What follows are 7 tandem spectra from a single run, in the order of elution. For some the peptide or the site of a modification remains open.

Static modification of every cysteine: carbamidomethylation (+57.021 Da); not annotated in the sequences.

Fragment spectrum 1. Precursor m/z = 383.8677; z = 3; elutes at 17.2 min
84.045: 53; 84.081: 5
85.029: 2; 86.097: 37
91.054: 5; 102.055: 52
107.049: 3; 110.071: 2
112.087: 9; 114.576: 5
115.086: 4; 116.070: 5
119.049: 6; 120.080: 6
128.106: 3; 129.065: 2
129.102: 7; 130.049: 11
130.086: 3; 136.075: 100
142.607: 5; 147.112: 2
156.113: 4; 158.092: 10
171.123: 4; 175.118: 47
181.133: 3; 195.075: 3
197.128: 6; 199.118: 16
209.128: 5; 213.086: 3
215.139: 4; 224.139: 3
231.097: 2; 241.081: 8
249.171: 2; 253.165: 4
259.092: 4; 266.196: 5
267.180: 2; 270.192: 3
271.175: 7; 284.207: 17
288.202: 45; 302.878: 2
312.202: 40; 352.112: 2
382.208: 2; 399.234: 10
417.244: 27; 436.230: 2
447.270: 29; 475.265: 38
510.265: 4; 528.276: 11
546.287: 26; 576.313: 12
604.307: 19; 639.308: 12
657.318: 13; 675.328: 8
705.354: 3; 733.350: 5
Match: [Acetyl]-RLYEEEIR
Probability: 90%
Peak labels:
84.045: 53 (imm. E-H2O); 84.081: 5 (n/a)
85.029: 2 (n/a); 86.097: 37 (imm. L/I)
91.054: 5 (n/a); 102.055: 52 (imm. E)
107.049: 3 (n/a); 110.071: 2 (n/a)
112.087: 9 (imm. R-NH3); 114.576: 5 (n/a)
115.086: 4 (n/a); 116.070: 5 (n/a)
119.049: 6 (n/a); 120.080: 6 (n/a)
128.106: 3 (n/a); 129.065: 2 (n/a)
129.102: 7 (n/a); 130.049: 11 (n/a)
130.086: 3 (n/a); 136.075: 100 (imm. Y)
142.607: 5 (n/a); 147.112: 2 (n/a)
156.113: 4 (n/a); 158.092: 10 (y1-NH3)
171.123: 4 (a1); 175.118: 47 (y1)
181.133: 3 (n/a); 195.075: 3 (n/a)
197.128: 6 (n/a); 199.118: 16 (b1)
209.128: 5 (y3 2+); 213.086: 3 (n/a)
215.139: 4 (n/a); 224.139: 3 (n/a)
231.097: 2 (int EE-CO); 241.081: 8 (int EE-H2O)
249.171: 2 (n/a); 253.165: 4 (n/a)
259.092: 4 (int EE); 266.196: 5 (n/a)
267.180: 2 (n/a); 270.192: 3 (y2-H2O)
271.175: 7 (y2-NH3); 284.207: 17 (a2)
288.202: 45 (y2); 302.878: 2 (n/a)
312.202: 40 (b2); 352.112: 2 (n/a)
382.208: 2 (n/a); 399.234: 10 (y3-H2O)
417.244: 27 (y3); 436.230: 2 (n/a)
447.270: 29 (a3); 475.265: 38 (b3)
510.265: 4 (n/a); 528.276: 11 (y4-H2O)
546.287: 26 (y4); 576.313: 12 (a4)
604.307: 19 (b4); 639.308: 12 (n/a)
657.318: 13 (y5-H2O); 675.328: 8 (y5)
705.354: 3 (a5); 733.350: 5 (b5)

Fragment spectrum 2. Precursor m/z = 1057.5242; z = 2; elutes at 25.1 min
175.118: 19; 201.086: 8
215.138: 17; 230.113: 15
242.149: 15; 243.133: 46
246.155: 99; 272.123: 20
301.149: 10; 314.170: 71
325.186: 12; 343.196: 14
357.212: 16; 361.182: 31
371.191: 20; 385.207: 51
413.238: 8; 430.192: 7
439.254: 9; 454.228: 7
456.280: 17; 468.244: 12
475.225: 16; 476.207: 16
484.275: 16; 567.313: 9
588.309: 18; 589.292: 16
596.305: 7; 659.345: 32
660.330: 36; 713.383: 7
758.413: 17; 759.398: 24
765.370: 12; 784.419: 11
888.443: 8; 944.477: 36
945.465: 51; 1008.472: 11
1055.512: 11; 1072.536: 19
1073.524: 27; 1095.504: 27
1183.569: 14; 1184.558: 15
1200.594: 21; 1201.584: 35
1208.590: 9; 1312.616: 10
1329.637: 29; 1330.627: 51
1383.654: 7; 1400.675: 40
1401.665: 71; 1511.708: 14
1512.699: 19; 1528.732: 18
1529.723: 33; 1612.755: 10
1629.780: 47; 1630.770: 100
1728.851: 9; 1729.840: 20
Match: LEAAVTQAEQQGEVALN[Deamidated]DAR
Probability: 70%
Not ruled out: LEAAVTQAEQQGEVALNDAR at M+1 (20%)
A deamidated peptide is hard to tell from a heavier isotope of the unmodified one.
Peak labels for the first candidate:
175.118: 19 (y1); 201.086: 8 (int EA)
215.138: 17 (a2); 230.113: 15 (int TQ)
242.149: 15 (int AAV); 243.133: 46 (b2)
246.155: 99 (y2); 272.123: 20 (int EAA)
301.149: 10 (int TQA); 314.170: 71 (b3)
325.186: 12 (n/a); 343.196: 14 (int AAVT)
357.212: 16 (a4); 361.182: 31 (y3)
371.191: 20 (int EAAV); 385.207: 51 (b4)
413.238: 8 (int EVAL); 430.192: 7 (int TQAE)
439.254: 9 (n/a); 454.228: 7 (n/a)
456.280: 17 (a5); 468.244: 12 (n/a)
475.225: 16 (n/a); 476.207: 16 (y4)
484.275: 16 (b5); 567.313: 9 (b6-H2O)
588.309: 18 (n/a); 589.292: 16 (y5)
596.305: 7 (n/a); 659.345: 32 (n/a)
660.330: 36 (y6); 713.383: 7 (b7)
758.413: 17 (n/a); 759.398: 24 (y7)
765.370: 12 (y14 2+); 784.419: 11 (b8)
888.443: 8 (y8); 944.477: 36 (n/a)
945.465: 51 (y9); 1008.472: 11 (n/a)
1055.512: 11 (y10-H2O); 1072.536: 19 (n/a)
1073.524: 27 (y10); 1095.504: 27 (n/a)
1183.569: 14 (y11-H2O); 1184.558: 15 (y11-NH3)
1200.594: 21 (n/a); 1201.584: 35 (y11)
1208.590: 9 (b12-H2O); 1312.616: 10 (y12-H2O)
1329.637: 29 (n/a); 1330.627: 51 (y12)
1383.654: 7 (y13-H2O); 1400.675: 40 (n/a)
1401.665: 71 (y13); 1511.708: 14 (y14-H2O)
1512.699: 19 (y14-NH3); 1528.732: 18 (n/a)
1529.723: 33 (y14); 1612.755: 10 (y15-H2O)
1629.780: 47 (n/a); 1630.770: 100 (y15)
1728.851: 9 (n/a); 1729.840: 20 (y16)

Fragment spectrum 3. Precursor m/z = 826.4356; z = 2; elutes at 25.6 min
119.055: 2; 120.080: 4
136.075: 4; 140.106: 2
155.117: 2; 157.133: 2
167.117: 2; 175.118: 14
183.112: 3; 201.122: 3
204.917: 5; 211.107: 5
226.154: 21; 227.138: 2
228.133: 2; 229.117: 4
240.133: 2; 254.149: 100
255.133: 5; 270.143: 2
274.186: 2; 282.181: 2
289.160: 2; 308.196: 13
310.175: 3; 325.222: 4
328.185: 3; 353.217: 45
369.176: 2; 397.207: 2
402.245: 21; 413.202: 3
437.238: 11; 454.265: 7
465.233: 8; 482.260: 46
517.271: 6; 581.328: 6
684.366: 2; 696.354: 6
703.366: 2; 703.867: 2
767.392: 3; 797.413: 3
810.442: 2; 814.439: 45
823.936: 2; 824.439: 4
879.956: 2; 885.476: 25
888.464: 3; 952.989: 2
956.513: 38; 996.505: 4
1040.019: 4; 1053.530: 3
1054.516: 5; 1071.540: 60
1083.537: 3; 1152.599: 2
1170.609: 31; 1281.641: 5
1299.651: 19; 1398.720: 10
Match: [Delta:H(2)C(2)]-LNVEVDAAPTVDLNR
Probability: 90%
Peak labels:
119.055: 2 (n/a); 120.080: 4 (n/a)
136.075: 4 (n/a); 140.106: 2 (b1)
155.117: 2 (n/a); 157.133: 2 (n/a)
167.117: 2 (n/a); 175.118: 14 (y1)
183.112: 3 (int TV-H2O); 201.122: 3 (int TV)
204.917: 5 (n/a); 211.107: 5 (int VE-H2O)
226.154: 21 (a2); 227.138: 2 (n/a)
228.133: 2 (int LN); 229.117: 4 (int VE)
240.133: 2 (int AAP); 254.149: 100 (b2)
255.133: 5 (n/a); 270.143: 2 (int APT)
274.186: 2 (n/a); 282.181: 2 (n/a)
289.160: 2 (y2); 308.196: 13 (n/a)
310.175: 3 (int VEV-H2O); 325.222: 4 (a3)
328.185: 3 (int VEV); 353.217: 45 (b3)
369.176: 2 (n/a); 397.207: 2 (n/a)
402.245: 21 (y3); 413.202: 3 (int PTVD)
437.238: 11 (n/a); 454.265: 7 (a4)
465.233: 8 (b4-NH3); 482.260: 46 (b4)
517.271: 6 (y4); 581.328: 6 (b5)
684.366: 2 (n/a); 696.354: 6 (b6)
703.366: 2 (n/a); 703.867: 2 (n/a)
767.392: 3 (b7); 797.413: 3 (y7-NH3)
810.442: 2 (n/a); 814.439: 45 (y7)
823.936: 2 (n/a); 824.439: 4 (n/a)
879.956: 2 (n/a); 885.476: 25 (y8)
888.464: 3 (n/a); 952.989: 2 (n/a)
956.513: 38 (y9); 996.505: 4 (n/a)
1040.019: 4 (n/a); 1053.530: 3 (y10-H2O)
1054.516: 5 (y10-NH3); 1071.540: 60 (y10)
1083.537: 3 (n/a); 1152.599: 2 (y11-H2O)
1170.609: 31 (y11); 1281.641: 5 (y12-H2O)
1299.651: 19 (y12); 1398.720: 10 (y13)

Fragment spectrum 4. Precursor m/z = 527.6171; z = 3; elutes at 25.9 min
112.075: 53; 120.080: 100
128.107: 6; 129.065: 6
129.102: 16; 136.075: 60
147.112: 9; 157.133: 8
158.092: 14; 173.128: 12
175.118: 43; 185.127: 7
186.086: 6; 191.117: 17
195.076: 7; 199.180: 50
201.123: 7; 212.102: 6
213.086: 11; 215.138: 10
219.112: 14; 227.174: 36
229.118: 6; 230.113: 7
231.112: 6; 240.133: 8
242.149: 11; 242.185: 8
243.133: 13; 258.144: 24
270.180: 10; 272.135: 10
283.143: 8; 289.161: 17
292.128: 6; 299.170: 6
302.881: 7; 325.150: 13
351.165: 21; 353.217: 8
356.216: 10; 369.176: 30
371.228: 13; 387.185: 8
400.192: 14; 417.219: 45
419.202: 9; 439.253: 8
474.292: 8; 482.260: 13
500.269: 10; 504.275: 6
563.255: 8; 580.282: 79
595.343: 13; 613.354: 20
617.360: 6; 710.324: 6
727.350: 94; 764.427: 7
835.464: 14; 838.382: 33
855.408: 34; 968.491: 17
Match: LLETK[Formyl]LQFYQNR
Probability: 90%
Peak labels:
112.075: 53 (n/a); 120.080: 100 (imm. F)
128.107: 6 (n/a); 129.065: 6 (n/a)
129.102: 16 (n/a); 136.075: 60 (imm. Y)
147.112: 9 (n/a); 157.133: 8 (n/a)
158.092: 14 (y1-NH3); 173.128: 12 (n/a)
175.118: 43 (y1); 185.127: 7 (n/a)
186.086: 6 (n/a); 191.117: 17 (n/a)
195.076: 7 (n/a); 199.180: 50 (a2)
201.123: 7 (n/a); 212.102: 6 (n/a)
213.086: 11 (n/a); 215.138: 10 (int LE-CO)
219.112: 14 (n/a); 227.174: 36 (b2)
229.118: 6 (n/a); 230.113: 7 (n/a)
231.112: 6 (n/a); 240.133: 8 (int TK[Formyl]-H2O)
242.149: 11 (int LQ); 242.185: 8 (int K[Formyl]L-CO)
243.133: 13 (int LE); 258.144: 24 (int TK[Formyl])
270.180: 10 (int K[Formyl]L); 272.135: 10 (y2-NH3)
283.143: 8 (n/a); 289.161: 17 (y2)
292.128: 6 (int YQ); 299.170: 6 (n/a)
302.881: 7 (n/a); 325.150: 13 (n/a)
351.165: 21 (n/a); 353.217: 8 (int TK[Formyl]L-H2O)
356.216: 10 (b3); 369.176: 30 (int ETK[Formyl]-H2O)
371.228: 13 (int TK[Formyl]L); 387.185: 8 (int ETK[Formyl])
400.192: 14 (y3-NH3); 417.219: 45 (y3)
419.202: 9 (n/a); 439.253: 8 (b4-H2O)
474.292: 8 (n/a); 482.260: 13 (n/a)
500.269: 10 (int LETK[Formyl]); 504.275: 6 (n/a)
563.255: 8 (y4-NH3); 580.282: 79 (y4)
595.343: 13 (b5-H2O); 613.354: 20 (b5)
617.360: 6 (n/a); 710.324: 6 (y5-NH3)
727.350: 94 (y5); 764.427: 7 (n/a)
835.464: 14 (n/a); 838.382: 33 (y6-NH3)
855.408: 34 (y6); 968.491: 17 (y7)

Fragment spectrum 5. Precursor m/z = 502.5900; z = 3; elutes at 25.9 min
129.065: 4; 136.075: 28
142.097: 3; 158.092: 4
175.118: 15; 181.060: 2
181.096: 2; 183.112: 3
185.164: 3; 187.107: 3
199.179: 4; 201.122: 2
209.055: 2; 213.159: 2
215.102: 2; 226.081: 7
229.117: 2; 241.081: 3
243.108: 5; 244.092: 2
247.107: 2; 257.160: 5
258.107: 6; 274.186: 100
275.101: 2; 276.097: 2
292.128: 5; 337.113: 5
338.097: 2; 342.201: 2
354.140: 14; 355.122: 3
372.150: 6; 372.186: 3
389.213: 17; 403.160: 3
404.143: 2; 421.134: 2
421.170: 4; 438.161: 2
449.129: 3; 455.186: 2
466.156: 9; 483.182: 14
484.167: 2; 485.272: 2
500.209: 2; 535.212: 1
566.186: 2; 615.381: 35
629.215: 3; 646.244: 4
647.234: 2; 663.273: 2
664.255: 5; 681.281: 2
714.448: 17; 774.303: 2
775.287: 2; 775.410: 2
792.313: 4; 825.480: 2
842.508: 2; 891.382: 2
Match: QNQ[Deamidated]EYQVLLDVR
Probability: 65%
Not ruled out: QN[Deamidated]QEYQVLLDVR (30%)
Localization is not certain.
Peak labels for the first candidate:
129.065: 4 (n/a); 136.075: 28 (imm. Y)
142.097: 3 (n/a); 158.092: 4 (y1-NH3)
175.118: 15 (y1); 181.060: 2 (n/a)
181.096: 2 (n/a); 183.112: 3 (n/a)
185.164: 3 (int VL-CO); 187.107: 3 (int DV-CO)
199.179: 4 (n/a); 201.122: 2 (int LD-CO)
209.055: 2 (n/a); 213.159: 2 (int VL)
215.102: 2 (int DV); 226.081: 7 (b2-NH3)
229.117: 2 (int LD); 241.081: 3 (n/a)
243.108: 5 (b2); 244.092: 2 (int NQ[Deamidated])
247.107: 2 (n/a); 257.160: 5 (y2-NH3)
258.107: 6 (n/a); 274.186: 100 (y2)
275.101: 2 (n/a); 276.097: 2 (n/a)
292.128: 5 (int YQ); 337.113: 5 (n/a)
338.097: 2 (n/a); 342.201: 2 (int LLD)
354.140: 14 (b3-H2O); 355.122: 3 (b3-NH3)
372.150: 6 (b3); 372.186: 3 (y3-NH3)
389.213: 17 (y3); 403.160: 3 (int EYQ-H2O)
404.143: 2 (n/a); 421.134: 2 (n/a)
421.170: 4 (int EYQ); 438.161: 2 (n/a)
449.129: 3 (n/a); 455.186: 2 (n/a)
466.156: 9 (n/a); 483.182: 14 (b4-H2O)
484.167: 2 (b4-NH3); 485.272: 2 (y4-NH3)
500.209: 2 (n/a); 535.212: 1 (n/a)
566.186: 2 (n/a); 615.381: 35 (y5)
629.215: 3 (n/a); 646.244: 4 (b5-H2O)
647.234: 2 (b5-NH3); 663.273: 2 (n/a)
664.255: 5 (b5); 681.281: 2 (n/a)
714.448: 17 (y6); 774.303: 2 (b6-H2O)
775.287: 2 (b6-NH3); 775.410: 2 (n/a)
792.313: 4 (b6); 825.480: 2 (y7-NH3)
842.508: 2 (y7); 891.382: 2 (b7)

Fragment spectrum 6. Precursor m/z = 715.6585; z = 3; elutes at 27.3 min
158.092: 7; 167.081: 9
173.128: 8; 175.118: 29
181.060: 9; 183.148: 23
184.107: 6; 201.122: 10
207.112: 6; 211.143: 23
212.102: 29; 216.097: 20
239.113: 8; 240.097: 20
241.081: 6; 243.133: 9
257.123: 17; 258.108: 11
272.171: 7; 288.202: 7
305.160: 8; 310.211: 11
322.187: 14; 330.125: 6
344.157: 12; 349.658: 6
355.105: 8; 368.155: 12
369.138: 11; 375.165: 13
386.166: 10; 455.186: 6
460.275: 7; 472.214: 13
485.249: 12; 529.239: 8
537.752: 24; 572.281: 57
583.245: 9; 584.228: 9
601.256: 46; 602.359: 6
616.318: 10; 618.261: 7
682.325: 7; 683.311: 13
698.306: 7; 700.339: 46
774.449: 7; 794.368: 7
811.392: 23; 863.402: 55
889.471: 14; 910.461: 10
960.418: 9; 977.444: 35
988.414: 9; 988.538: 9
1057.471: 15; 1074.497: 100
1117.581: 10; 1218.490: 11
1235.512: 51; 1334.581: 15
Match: SQQQEPLVCPNYQSYFR at M+1
Probability: 45%
Not ruled out: SQQQEPLVCPN[Deamidated]YQSYFR (15%)
A deamidated peptide is hard to tell from a heavier isotope of the unmodified one.
Peak labels for the first candidate:
158.092: 7 (y1-NH3); 167.081: 9 (n/a)
173.128: 8 (n/a); 175.118: 29 (y1)
181.060: 9 (n/a); 183.148: 23 (int PL-CO)
184.107: 6 (int PN-CO); 201.122: 10 (n/a)
207.112: 6 (n/a); 211.143: 23 (int PL)
212.102: 29 (int PN); 216.097: 20 (b2)
239.113: 8 (n/a); 240.097: 20 (int QE-H2O)
241.081: 6 (n/a); 243.133: 9 (n/a)
257.123: 17 (int QQ); 258.108: 11 (int QE)
272.171: 7 (n/a); 288.202: 7 (n/a)
305.160: 8 (y2-NH3); 310.211: 11 (int PLV)
322.187: 14 (y2); 330.125: 6 (n/a)
344.157: 12 (b3); 349.658: 6 (n/a)
355.105: 8 (n/a); 368.155: 12 (int QQE-H2O)
369.138: 11 (n/a); 375.165: 13 (int PNY)
386.166: 10 (int QQE); 455.186: 6 (b4-NH3)
460.275: 7 (n/a); 472.214: 13 (b4)
485.249: 12 (y3); 529.239: 8 (y8-NH3 2+)
537.752: 24 (y8 2+); 572.281: 57 (y4)
583.245: 9 (b5-H2O); 584.228: 9 (b5-NH3)
601.256: 46 (b5); 602.359: 6 (n/a)
616.318: 10 (n/a); 618.261: 7 (n/a)
682.325: 7 (y5-H2O); 683.311: 13 (y5-NH3)
698.306: 7 (b6); 700.339: 46 (y5)
774.449: 7 (n/a); 794.368: 7 (b7-NH3)
811.392: 23 (b7); 863.402: 55 (y6)
889.471: 14 (n/a); 910.461: 10 (b8)
960.418: 9 (y7-NH3); 977.444: 35 (y7)
988.414: 9 (n/a); 988.538: 9 (n/a)
1057.471: 15 (y8-NH3); 1074.497: 100 (y8)
1117.581: 10 (n/a); 1218.490: 11 (n/a)
1235.512: 51 (n/a); 1334.581: 15 (n/a)

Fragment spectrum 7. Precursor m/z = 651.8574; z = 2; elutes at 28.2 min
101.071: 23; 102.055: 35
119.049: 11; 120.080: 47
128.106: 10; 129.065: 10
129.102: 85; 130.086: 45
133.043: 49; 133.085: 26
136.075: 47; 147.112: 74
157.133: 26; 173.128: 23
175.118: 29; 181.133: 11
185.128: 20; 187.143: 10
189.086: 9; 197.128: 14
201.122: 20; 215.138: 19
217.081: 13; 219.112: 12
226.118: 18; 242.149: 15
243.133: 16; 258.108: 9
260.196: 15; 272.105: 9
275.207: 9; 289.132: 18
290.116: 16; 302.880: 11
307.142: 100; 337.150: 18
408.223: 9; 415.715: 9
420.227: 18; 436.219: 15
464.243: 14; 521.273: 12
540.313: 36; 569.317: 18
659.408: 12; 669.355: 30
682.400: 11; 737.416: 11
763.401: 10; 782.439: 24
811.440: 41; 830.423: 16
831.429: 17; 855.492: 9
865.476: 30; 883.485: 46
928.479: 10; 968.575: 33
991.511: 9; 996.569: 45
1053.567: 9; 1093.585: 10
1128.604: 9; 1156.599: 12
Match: [Acetyl]-RILDELTLCK
Probability: 80%
Peak labels:
101.071: 23 (n/a); 102.055: 35 (imm. E)
119.049: 11 (n/a); 120.080: 47 (n/a)
128.106: 10 (n/a); 129.065: 10 (n/a)
129.102: 85 (y1-H2O); 130.086: 45 (y1-NH3)
133.043: 49 (imm. C(cam)); 133.085: 26 (n/a)
136.075: 47 (n/a); 147.112: 74 (y1)
157.133: 26 (n/a); 173.128: 23 (n/a)
175.118: 29 (n/a); 181.133: 11 (n/a)
185.128: 20 (n/a); 187.143: 10 (n/a)
189.086: 9 (n/a); 197.128: 14 (n/a)
201.122: 20 (n/a); 215.138: 19 (n/a)
217.081: 13 (n/a); 219.112: 12 (n/a)
226.118: 18 (n/a); 242.149: 15 (n/a)
243.133: 16 (n/a); 258.108: 9 (n/a)
260.196: 15 (n/a); 272.105: 9 (n/a)
275.207: 9 (n/a); 289.132: 18 (y2-H2O)
290.116: 16 (y2-NH3); 302.880: 11 (n/a)
307.142: 100 (y2); 337.150: 18 (n/a)
408.223: 9 (n/a); 415.715: 9 (n/a)
420.227: 18 (y3); 436.219: 15 (n/a)
464.243: 14 (n/a); 521.273: 12 (y4)
540.313: 36 (b4); 569.317: 18 (n/a)
659.408: 12 (n/a); 669.355: 30 (b5)
682.400: 11 (n/a); 737.416: 11 (n/a)
763.401: 10 (y6); 782.439: 24 (b6)
811.440: 41 (n/a); 830.423: 16 (n/a)
831.429: 17 (n/a); 855.492: 9 (a7)
865.476: 30 (b7-H2O); 883.485: 46 (b7)
928.479: 10 (n/a); 968.575: 33 (a8)
991.511: 9 (y8); 996.569: 45 (b8)
1053.567: 9 (n/a); 1093.585: 10 (n/a)
1128.604: 9 (a9); 1156.599: 12 (b9)

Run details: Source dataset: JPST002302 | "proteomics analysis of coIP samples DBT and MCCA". Sample source (organism): Mus musculus. Co-immunoprecipitation proteomics from mouse hearts to examine interaction partners of BCKDH complex component DBT and of MCCA in wild type versus mitolnc-deficient mice. Specific antibody pull-downs are compared with IgG control pull-downs, with three biological replicates per group, each analysed as several runs. Sample conditions: genotype: wild type; treatment: anti-MCCA antibody pull-down. Peptides were produced with trypsin as the protease. MS2 spectra: HCD, acquired on Q Exactive.